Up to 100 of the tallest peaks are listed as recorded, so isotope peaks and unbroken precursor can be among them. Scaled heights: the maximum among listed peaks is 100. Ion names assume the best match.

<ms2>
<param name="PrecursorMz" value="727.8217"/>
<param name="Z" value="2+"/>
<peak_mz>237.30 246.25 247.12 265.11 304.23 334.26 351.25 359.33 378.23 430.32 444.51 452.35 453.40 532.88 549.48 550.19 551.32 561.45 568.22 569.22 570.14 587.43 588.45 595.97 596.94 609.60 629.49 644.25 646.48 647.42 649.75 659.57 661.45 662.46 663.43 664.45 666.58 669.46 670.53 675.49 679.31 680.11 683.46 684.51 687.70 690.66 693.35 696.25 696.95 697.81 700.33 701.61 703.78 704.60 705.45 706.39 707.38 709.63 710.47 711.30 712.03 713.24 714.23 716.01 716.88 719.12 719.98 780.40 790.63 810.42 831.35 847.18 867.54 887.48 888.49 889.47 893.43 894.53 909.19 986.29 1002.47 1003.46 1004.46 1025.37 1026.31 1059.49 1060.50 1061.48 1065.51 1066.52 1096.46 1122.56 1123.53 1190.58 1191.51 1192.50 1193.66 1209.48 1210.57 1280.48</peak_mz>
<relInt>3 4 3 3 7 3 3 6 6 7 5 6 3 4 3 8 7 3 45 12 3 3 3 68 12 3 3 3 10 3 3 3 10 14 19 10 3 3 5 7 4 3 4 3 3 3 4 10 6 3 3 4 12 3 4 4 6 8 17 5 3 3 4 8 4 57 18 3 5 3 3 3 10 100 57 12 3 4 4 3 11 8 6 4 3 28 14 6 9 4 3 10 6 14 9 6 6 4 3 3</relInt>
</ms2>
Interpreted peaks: y2 = 246.25, y3 = 359.33, y4 = 430.32, y5 = 561.45, y8 = 887.48, y9 = 1002.47, y10 = 1059.49, y11 = 1190.58, y11++ = 595.97, y12++ = 646.48, b2 = 265.11, b5 = 568.22, b7 = 780.40, b9 = 1025.37, b10 = 1096.46, b11 = 1209.48, b12 = 1280.48, b3-H2O = 378.23, b5-H2O = 550.19, p-H2O++ = 719.12, b5 M+1 = 569.22, y8 M+1 = 888.49, y9 M+1 = 1003.46, b9 M+1 = 1026.31, y10 M+1 = 1060.50, b11 M+1 = 1210.57
Best candidate: YTMGDPDNMAIAR
Estimated probability: 0.99
Mods: none | Monoisotopic mass: 1453.6330 Da | Precursor error: -2.8 ppm | Intensity explained: 54% | Neutral mass: 1453.629 Da | Stretches of unproven order: P6-D7

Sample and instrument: The sample was sourced from Magallana gigas. Experimental condition: material: gill mitochondria; extract: phosphoprotein-enriched mitochondrial proteins. Proteolytic enzyme: trypsin. The fragment scans are low resolution (about ±0.5 m/z).